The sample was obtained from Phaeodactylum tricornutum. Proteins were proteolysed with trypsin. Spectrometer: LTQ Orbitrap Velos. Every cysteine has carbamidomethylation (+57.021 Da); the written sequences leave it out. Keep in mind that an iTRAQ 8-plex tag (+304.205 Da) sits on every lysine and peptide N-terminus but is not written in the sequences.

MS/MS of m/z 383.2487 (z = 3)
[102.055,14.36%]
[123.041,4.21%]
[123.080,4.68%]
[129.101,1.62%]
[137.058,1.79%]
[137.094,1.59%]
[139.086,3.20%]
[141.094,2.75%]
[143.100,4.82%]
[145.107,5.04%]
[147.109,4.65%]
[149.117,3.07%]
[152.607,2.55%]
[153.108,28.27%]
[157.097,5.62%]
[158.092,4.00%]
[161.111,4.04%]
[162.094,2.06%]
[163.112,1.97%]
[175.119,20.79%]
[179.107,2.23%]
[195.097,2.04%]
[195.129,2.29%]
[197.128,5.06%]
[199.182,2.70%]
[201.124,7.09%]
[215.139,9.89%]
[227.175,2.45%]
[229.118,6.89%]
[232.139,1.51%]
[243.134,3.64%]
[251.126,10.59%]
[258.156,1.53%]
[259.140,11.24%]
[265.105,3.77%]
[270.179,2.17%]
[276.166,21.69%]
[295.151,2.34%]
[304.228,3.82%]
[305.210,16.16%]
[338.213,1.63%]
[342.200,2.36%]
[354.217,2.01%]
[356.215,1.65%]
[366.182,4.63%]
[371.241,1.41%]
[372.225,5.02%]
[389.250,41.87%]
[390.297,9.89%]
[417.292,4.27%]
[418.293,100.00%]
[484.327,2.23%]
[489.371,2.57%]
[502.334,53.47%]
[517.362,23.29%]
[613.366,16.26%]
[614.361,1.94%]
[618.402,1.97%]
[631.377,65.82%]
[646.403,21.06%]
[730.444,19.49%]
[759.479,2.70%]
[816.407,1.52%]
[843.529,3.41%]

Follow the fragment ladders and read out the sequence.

The precursor m/z of 383.2487 at charge 3+ translates to a neutral mass of 1146.724 Da.

Here is the y series, read from the C-terminus and starting from water plus a proton (19.018):
y1 175.119: +156.101 = R
y2 276.166: +101.047 = T
y3 389.250: +113.084 = L/I
y4 502.334: +113.084 = L/I
y5 631.377: +129.043 = E
y6 730.444: +99.067 = V
End of the y ladder to MH+: 417.29 = L/I with the terminal +304.21

b ladder from the N-terminus, baseline proton = 1.007:
b1 418.293: +417.286 = L/I with the terminal +304.21
b2 517.362: +99.069 = V
b3 646.403: +129.041 = E
b4 759.479: +113.076 = L/I
Last b -> MH+ - H2O (whole peptide): 370.24 = a gap, left open

LVELLTR is the matched peptide, and its calculated mass is 1146.728 Da. The mass differences alone cannot distinguish L from I.

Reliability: very high
Annotation:
- E immonium, 102.055
- y(1)-NH3+, 158.092
- y(1)+, 175.119
- y(3)++, 195.129
- int. LT-H2O, 197.128
- int. LL-CO, 199.182
- int. VE-CO, 201.124
- int. LT, 215.139
- int. LL, 227.175
- int. VE, 229.118
- int. EL, 243.134
- y(2)-H2O+, 258.156
- y(2)-NH3+, 259.140
- y(2)+, 276.166
- cleaved tag, 305.210
- int. VEL, 342.200
- int. ELL, 356.215
- y(3)-H2O+, 371.241
- y(3)-NH3+, 372.225
- y(3)+, 389.250
- a(1)+, 390.297
- b(1)+, 418.293
- y(4)-H2O+, 484.327
- a(2)+, 489.371
- y(4)+, 502.334
- b(2)+, 517.362
- y(5)-H2O+, 613.366
- a(3)+, 618.402
- y(5)+, 631.377
- b(3)+, 646.403
- y(6)+, 730.444
- b(4)+, 759.479